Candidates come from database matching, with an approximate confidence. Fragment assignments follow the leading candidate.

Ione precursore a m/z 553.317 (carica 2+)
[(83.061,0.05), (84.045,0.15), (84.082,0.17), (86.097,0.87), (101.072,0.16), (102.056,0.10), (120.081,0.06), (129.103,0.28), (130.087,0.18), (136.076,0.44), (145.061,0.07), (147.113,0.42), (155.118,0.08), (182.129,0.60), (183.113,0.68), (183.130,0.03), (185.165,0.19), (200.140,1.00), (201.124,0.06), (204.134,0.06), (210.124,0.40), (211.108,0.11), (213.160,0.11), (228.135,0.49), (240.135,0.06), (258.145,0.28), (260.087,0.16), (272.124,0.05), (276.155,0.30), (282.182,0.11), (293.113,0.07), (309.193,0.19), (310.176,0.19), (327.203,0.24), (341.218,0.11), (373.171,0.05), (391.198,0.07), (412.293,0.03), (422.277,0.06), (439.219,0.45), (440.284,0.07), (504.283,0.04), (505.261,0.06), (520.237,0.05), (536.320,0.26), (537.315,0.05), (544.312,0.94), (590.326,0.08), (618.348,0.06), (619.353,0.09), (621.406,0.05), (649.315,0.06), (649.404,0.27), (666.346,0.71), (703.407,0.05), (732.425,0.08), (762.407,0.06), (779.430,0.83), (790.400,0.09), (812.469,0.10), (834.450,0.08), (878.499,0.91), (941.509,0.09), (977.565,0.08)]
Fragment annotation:
147.113  y1
276.155  y2
439.219  y3
666.346  y5
779.430  y6
878.499  y7
977.565  y8
228.135  b2
327.203  b3
440.284  b4
129.103  y1-H2O
130.087  y1-NH3
258.145  y2-H2O
649.315  y5-NH3
762.407  y6-NH3
210.124  b2-H2O
211.108  b2-NH3
309.193  b3-H2O
310.176  b3-NH3
422.277  b4-H2O
536.320  b5-H2O
649.404  b6-H2O
812.469  b7-H2O
941.509  b8-H2O
101.072  a1
200.140  a2
412.293  a4
544.312  precursor-H2O^2
185.165  internal-VL-CO
213.160  internal-VL
293.113  internal-YE
341.218  internal-LNL
391.198  internal-NLY
504.283  internal-LNLY
520.237  internal-NLYE
84.045  E-H2O immonium
84.082  K-NH3 immonium
86.097  L/I immonium
102.056  E immonium
136.076  Y immonium
537.315  b5-H2O M+1
Peptide: QVVLNLYEK (prob. 99%)
PTMs: none; Calculated monoisotopic mass: 1104.6179 Da; Share of listed intensity explained: 81%; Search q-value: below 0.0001
Probable second peptide in the scan: SGDILISVDGK, charge 2, m/z 552.30; its peaks: b2 145.061, y2 204.134, b3 260.087, b4 373.171, y5 505.261, y6 618.348

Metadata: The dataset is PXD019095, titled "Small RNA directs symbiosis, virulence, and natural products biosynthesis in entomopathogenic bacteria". The sample was obtained from Photorhabdus laumondii. The digest was prepared with trypsin. Recorded on Q Exactive.